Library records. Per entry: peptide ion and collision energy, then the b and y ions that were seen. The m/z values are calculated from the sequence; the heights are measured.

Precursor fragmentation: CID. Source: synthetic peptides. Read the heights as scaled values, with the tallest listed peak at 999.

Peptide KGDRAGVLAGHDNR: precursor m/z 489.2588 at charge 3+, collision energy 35
669.306 ... 999 [y6]
589.307 ... 919 [b12^2]
289.162 ... 609 [y2]
598.269 ... 559 [y5]
434.754 ... 250 [b9^2]
404.189 ... 220 [y3]
399.235 ... 210 [b8^2]
271.128 ... 180 [y4^2]
457.252 ... 180 [b4]
469.744 ... 170 [y9^2]
391.699 ... 160 [y7^2]
583.313 ... 160 [y11^2]
299.638 ... 150 [y5^2]
463.264 ... 140 [b10^2]
335.157 ... 130 [y6^2]
541.248 ... 130 [y4]
531.794 ... 120 [b11^2]
646.329 ... 110 [b13^2]
684.379 ... 90 [b7]
342.693 ... 70 [b7^2]
797.463 ... 60 [b8]
868.500 ... 60 [b9]
175.119 ... 50 [y1]
640.826 ... 50 [y12^2]
301.151 ... 40 [b3]
782.390 ... 40 [y7]
925.521 ... 40 [b10]
441.233 ... 30 [y8^2]
505.262 ... 20 [y10^2]
585.310 ... 20 [b6]
229.130 ... 10 [b4^2]
528.289 ... 10 [b5]

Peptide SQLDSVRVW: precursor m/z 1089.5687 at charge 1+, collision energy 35
646.367 ... 999 [y5]
786.410 ... 500 [b7]
885.479 ... 190 [b8]
460.267 ... 80 [y3]
761.394 ... 50 [y6]
559.335 ... 40 [y4]
630.309 ... 30 [b6]
874.478 ... 30 [y7]
444.209 ... 20 [b4]
531.241 ... 20 [b5]

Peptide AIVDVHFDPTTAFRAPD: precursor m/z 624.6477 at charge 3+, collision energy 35
605.304 ... 999 [y5]
844.407 ... 888 [y15^2]
821.423 ... 638 [b15^2]
676.341 ... 389 [y6]
598.801 ... 305 [b11^2]
548.277 ... 278 [b10^2]
488.248 ... 250 [y9^2]
777.389 ... 250 [y7]
785.904 ... 222 [b14^2]
897.446 ... 222 [b8]
389.198 ... 194 [y7^2]
231.098 ... 111 [y2]
634.320 ... 111 [b12^2]
338.674 ... 83 [y6^2]
449.227 ... 83 [b8^2]
458.236 ... 83 [y4]
545.762 ... 83 [y10^2]
707.854 ... 83 [b13^2]
794.873 ... 83 [y14^2]
1095.547 ... 83 [b10]
302.135 ... 55 [y3]
497.753 ... 55 [b9^2]
498.292 ... 55 [b5]
635.351 ... 55 [b6]
687.826 ... 55 [y12^2]
737.360 ... 55 [y13^2]
782.420 ... 55 [b7]
869.949 ... 55 [b16^2]
878.437 ... 55 [y8]
185.128 ... 28 [b2]
399.224 ... 28 [b4]

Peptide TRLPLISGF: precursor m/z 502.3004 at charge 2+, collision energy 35
694.461 ... 999 [b6]
310.140 ... 500 [y3]
781.493 ... 290 [b7]
166.086 ... 270 [y1]
838.515 ... 240 [b8]
223.108 ... 190 [y2]
423.224 ... 160 [y4]
581.377 ... 160 [b5]
371.240 ... 130 [b3]
419.761 ... 120 [b8^2]
633.361 ... 90 [y6]
746.445 ... 70 [y7]
258.156 ... 60 [b2]
391.250 ... 50 [b7^2]
468.293 ... 30 [b4]
451.777 ... 20 [y8^2]
347.734 ... 10 [b6^2]
536.308 ... 10 [y5]

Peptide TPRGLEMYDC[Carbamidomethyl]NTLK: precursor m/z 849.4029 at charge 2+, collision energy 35
1063.488 ... 999 [b9]
635.318 ... 869 [y5]
750.345 ... 608 [y6]
785.397 ... 565 [b7]
654.357 ... 391 [b6]
1044.449 ... 304 [y8]
1551.693 ... 217 [b13]
776.350 ... 174 [b13^2]
913.408 ... 174 [y7]
948.461 ... 174 [b8]
1438.609 ... 174 [b12]
457.208 ... 130 [y7^2]
475.287 ... 130 [y4]
669.284 ... 130 [b11^2]
719.808 ... 130 [b12^2]
798.879 ... 130 [y13^2]
260.197 ... 87 [y2]
355.209 ... 87 [b3]
525.314 ... 87 [b5]
587.249 ... 87 [y9^2]
672.302 ... 87 [y11^2]
1173.491 ... 87 [y9]
1223.518 ... 87 [b10]
1337.561 ... 87 [b11]
1343.597 ... 87 [y11]
361.245 ... 43 [y3]
474.734 ... 43 [b8^2]

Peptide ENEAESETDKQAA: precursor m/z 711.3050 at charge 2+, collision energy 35
666.781 ... 999 [b12^2]
631.263 ... 395 [b11^2]
849.395 ... 259 [y8]
633.320 ... 173 [y6]
646.784 ... 136 [y12^2]
1133.459 ... 123 [b10]
573.215 ... 111 [b5]
1261.518 ... 111 [b11]
978.437 ... 99 [y9]
1005.364 ... 86 [b9]
589.762 ... 74 [y11^2]
660.247 ... 74 [b6]
762.363 ... 62 [y7]
789.290 ... 62 [b7]
1049.475 ... 62 [y10]
417.246 ... 49 [y4]
525.241 ... 49 [y10^2]
532.273 ... 49 [y5]
567.233 ... 49 [b10^2]
890.337 ... 49 [b8]
444.173 ... 37 [b4]
489.722 ... 25 [y9^2]
1178.517 ... 25 [y11]
373.135 ... 12 [b3]

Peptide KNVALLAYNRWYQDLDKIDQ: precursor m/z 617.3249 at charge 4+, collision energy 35
868.449 ... 999 [b14^2]
746.907 ... 639 [b12^2]
531.927 ... 559 [y12^3]
735.732 ... 460 [b18^3]
878.918 ... 450 [y13^2]
665.375 ... 430 [b11^2]
579.302 ... 400 [b14^3]
797.386 ... 340 [y12^2]
846.420 ... 340 [y7]
774.074 ... 270 [b19^3]
540.960 ... 240 [b13^3]
710.456 ... 230 [b7]
810.936 ... 220 [b13^2]
639.419 ... 210 [b6]
914.437 ... 210 [y14^2]
586.281 ... 190 [y13^3]
526.335 ... 180 [b5]
355.732 ... 150 [b7^2]
731.393 ... 150 [y6]
572.335 ... 140 [b10^2]
1063.039 ... 140 [y17^2]
498.273 ... 130 [b12^3]
487.743 ... 100 [y8^2]
780.066 ... 90 [y19^3]
437.263 ... 80 [b8^2]
569.275 ... 80 [y9^2]
262.103 ... 70 [y2]
320.213 ... 60 [b6^2]
423.714 ... 60 [y7^2]
503.282 ... 60 [y4]
924.991 ... 60 [b15^2]
342.214 ... 50 [b3]
366.200 ... 50 [y6^2]
375.187 ... 50 [y3]
443.919 ... 50 [b11^3]
647.655 ... 50 [y15^3]
974.479 ... 50 [y8]
494.285 ... 40 [b9^2]
662.314 ... 40 [y10^2]
740.365 ... 40 [y11^2]
413.251 ... 30 [b4]
1046.552 ... 30 [b17^2]
655.339 ... 20 [b16^3]
698.037 ... 20 [b17^3]
873.519 ... 20 [b8]
982.505 ... 20 [b16^2]
243.145 ... 10 [b2]

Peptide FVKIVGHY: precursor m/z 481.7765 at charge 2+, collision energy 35
391.240 ... 999 [b7^2]
716.409 ... 987 [y6]
358.708 ... 876 [y6^2]
781.472 ... 777 [b7]
588.314 ... 604 [y5]
182.081 ... 555 [y1]
475.230 ... 419 [y4]
376.162 ... 395 [y3]
247.144 ... 247 [b2]
408.242 ... 210 [y7^2]
587.392 ... 210 [b5]
319.140 ... 173 [y2]
488.323 ... 148 [b4]
644.413 ... 99 [b6]
294.199 ... 74 [b5^2]
375.239 ... 74 [b3]
244.665 ... 37 [b4^2]
815.477 ... 37 [y7]
238.119 ... 12 [y4^2]

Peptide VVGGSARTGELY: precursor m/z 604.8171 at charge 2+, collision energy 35
1010.490 ... 999 [y10]
514.280 ... 629 [b11^2]
505.749 ... 420 [y10^2]
914.469 ... 380 [b10]
1027.553 ... 190 [b11]
295.165 ... 140 [y2]
555.283 ... 130 [y11^2]
582.277 ... 130 [y5]
627.357 ... 130 [b7]
199.144 ... 120 [b2]
809.415 ... 120 [y7]
457.738 ... 100 [b10^2]
738.378 ... 100 [y6]
896.447 ... 70 [y8]
953.469 ... 70 [y9]
182.081 ... 50 [y1]
728.405 ... 50 [b8]
785.426 ... 50 [b9]
424.208 ... 40 [y3]
471.256 ... 40 [b6]
448.727 ... 30 [y8^2]
481.229 ... 30 [y4]
256.166 ... 20 [b3]
313.187 ... 20 [b4]
400.219 ... 20 [b5]
477.238 ... 20 [y9^2]
1109.559 ... 20 [y11]

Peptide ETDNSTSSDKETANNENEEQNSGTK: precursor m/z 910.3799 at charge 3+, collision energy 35
892.401 ... 999 [y8]
1006.444 ... 559 [y9]
862.348 ... 390 [b16^2]
1041.446 ... 370 [y19^2]
1135.486 ... 360 [y10]
763.358 ... 310 [y7]
997.930 ... 270 [y18^2]
634.315 ... 250 [y6]
682.290 ... 240 [y12^2]
1091.970 ... 230 [y20^2]
1363.572 ... 190 [y12]
506.257 ... 160 [y5]
1249.529 ... 160 [y11]
832.853 ... 120 [y15^2]
896.901 ... 110 [y16^2]
1112.441 ... 100 [b20^2]
392.214 ... 90 [y4]
937.338 ... 90 [b9]
625.268 ... 80 [y11^2]
648.247 ... 80 [b6]
683.784 ... 70 [b13^2]
717.808 ... 70 [y13^2]
1048.412 ... 70 [b19^2]
1192.508 ... 70 [y22^2]
1241.490 ... 70 [b23^2]
1295.523 ... 70 [b12]
919.370 ... 60 [b17^2]
305.182 ... 50 [y3]
503.725 ... 50 [y9^2]
547.199 ... 50 [b5]
1212.979 ... 50 [b22^2]
1366.560 ... 50 [b13]
568.247 ... 40 [y10^2]
740.805 ... 40 [b14^2]
983.891 ... 30 [b18^2]
1065.433 ... 30 [b10]
1169.463 ... 30 [b21^2]
1434.609 ... 30 [y13]
1480.603 ... 30 [b14]
768.332 ... 20 [y14^2]
1194.476 ... 20 [b11]
446.704 ... 10 [y8^2]
822.311 ... 10 [b8]

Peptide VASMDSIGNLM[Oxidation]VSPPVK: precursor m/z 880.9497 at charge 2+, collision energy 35
440.287 ... 999 [y4]
1321.613 ... 891 [b13]
1057.571 ... 729 [y10]
500.778 ... 621 [y9^2]
527.319 ... 378 [y5]
773.423 ... 243 [y7]
1234.581 ... 216 [b12]
1000.550 ... 162 [y9]
1257.687 ... 162 [y12]
1372.714 ... 162 [y13]
626.387 ... 135 [y6]
988.477 ... 135 [b10]
704.328 ... 108 [b7]
795.897 ... 108 [y15^2]
1135.512 ... 108 [b11]
1170.655 ... 108 [y11]
1614.787 ... 108 [b16]
389.185 ... 81 [b4]
686.861 ... 81 [y13^2]
343.234 ... 54 [y3]
752.381 ... 54 [y14^2]
504.212 ... 27 [b5]